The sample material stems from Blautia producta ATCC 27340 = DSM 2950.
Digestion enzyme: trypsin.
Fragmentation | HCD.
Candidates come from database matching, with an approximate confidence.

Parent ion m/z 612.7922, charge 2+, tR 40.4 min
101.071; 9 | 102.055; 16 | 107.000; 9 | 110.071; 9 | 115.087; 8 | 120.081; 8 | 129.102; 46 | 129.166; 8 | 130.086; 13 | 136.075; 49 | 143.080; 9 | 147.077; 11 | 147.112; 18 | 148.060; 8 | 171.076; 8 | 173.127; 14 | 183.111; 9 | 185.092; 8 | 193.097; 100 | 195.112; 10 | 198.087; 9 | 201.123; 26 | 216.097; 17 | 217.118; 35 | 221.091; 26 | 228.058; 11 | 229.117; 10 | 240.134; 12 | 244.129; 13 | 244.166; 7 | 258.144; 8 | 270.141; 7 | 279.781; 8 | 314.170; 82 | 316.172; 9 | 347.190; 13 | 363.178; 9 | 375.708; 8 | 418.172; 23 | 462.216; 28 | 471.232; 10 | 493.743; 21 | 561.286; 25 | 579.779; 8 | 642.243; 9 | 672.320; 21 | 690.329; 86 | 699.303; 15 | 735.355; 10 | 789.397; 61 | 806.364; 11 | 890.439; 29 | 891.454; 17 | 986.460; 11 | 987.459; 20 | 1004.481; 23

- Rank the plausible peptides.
  GYNTVEVDAEK [very high, 99%]

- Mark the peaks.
  147.112 → y1
347.190 → y3
462.216 → y4
561.286 → y5
690.329 → y6
789.397 → y7
890.439 → y8
1004.481 → y9
221.091 → b2
129.102 → y1-H2O
130.086 → y1-NH3
258.144 → y2-H2O
672.320 → y6-H2O
987.459 → y9-NH3
493.743 → y9-H2O++
418.172 → b4-H2O
193.097 → a2
173.127 → int(TV-CO)
183.111 → int(TV-H2O)
198.087 → int(NT-H2O)
201.123 → int(TV)
216.097 → int(NT)
229.117 → int(VE)
102.055 → immonium E
136.075 → immonium Y

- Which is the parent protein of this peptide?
  4Fe-4S dicluster domain-containing protein (GXM18_23370, A0ABX6JDA3), residues 38 to 48.

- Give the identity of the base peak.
  The identity of the m/z 193.097 peak is a2: the first 2 residues (GY), charge 1+, minus CO.

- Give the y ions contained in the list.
  y1, y3, y4, y5, y6, y7, y8 and y9.

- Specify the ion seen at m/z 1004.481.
  Ion y9 is the peak at m/z 1004.481: the last 9 residues (NTVEVDAEK), charge 1+.